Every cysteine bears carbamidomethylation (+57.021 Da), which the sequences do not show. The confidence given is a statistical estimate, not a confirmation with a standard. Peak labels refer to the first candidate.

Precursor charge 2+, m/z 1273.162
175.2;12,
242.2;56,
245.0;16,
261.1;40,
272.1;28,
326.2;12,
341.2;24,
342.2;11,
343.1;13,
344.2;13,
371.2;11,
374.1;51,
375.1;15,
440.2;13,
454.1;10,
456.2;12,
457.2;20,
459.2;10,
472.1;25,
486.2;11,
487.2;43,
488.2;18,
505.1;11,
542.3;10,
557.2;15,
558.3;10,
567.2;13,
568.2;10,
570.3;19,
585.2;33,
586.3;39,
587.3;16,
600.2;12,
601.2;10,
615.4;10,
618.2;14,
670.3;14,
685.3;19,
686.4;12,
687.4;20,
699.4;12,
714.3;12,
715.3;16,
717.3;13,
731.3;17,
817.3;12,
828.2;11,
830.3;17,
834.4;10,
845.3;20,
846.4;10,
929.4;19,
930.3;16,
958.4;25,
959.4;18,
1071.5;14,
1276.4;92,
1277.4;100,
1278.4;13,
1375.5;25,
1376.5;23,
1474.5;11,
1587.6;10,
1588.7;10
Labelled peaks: {"175.2": "y1+ +R", "272.1": "y2+ +P", "371.2": "y3+ +V", "570.3": "y6+ +AGA", "929.4": "y11+", "1276.4": "y14+ +PSY", "1375.5": "y15+ +V", "242.2": "b2+ +IQ", "341.2": "b3+ +V", "456.2": "b4+ +D", "585.2": "b5+ +E", "845.3": "b7+ +PY", "958.4": "b8+ +I", "1071.5": "b9+ +L", "567.2": "b5-H2O+", "828.2": "b7-NH3+", "557.2": "a5+", "817.3": "a7+", "846.4": "b7+ iso1", "959.4": "b8+ iso1", "1376.5": "y15+ iso1"}
ID: IQVDEPYILVVPSYGGGGMAGAVPR [99%]
Mods: none
Chemical formula: C115H181N29O34S
Theoretical neutral mass: 2544.3046 Da
Share of listed intensity explained: 39%
Bonds covered: 14 of 24
Precursor neutral mass: 2544.309 Da

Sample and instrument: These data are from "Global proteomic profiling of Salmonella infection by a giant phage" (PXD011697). The sample material stems from Salmonella phage SPN3US. Conditions of this sample: material: cells; medium: M9CA medium with glucose. The protease here was trypsin. What were the spectra measured on? Orbitrap Fusion Lumos. Low-resolution MS/MS; allow 0.5 m/z on fragment masses.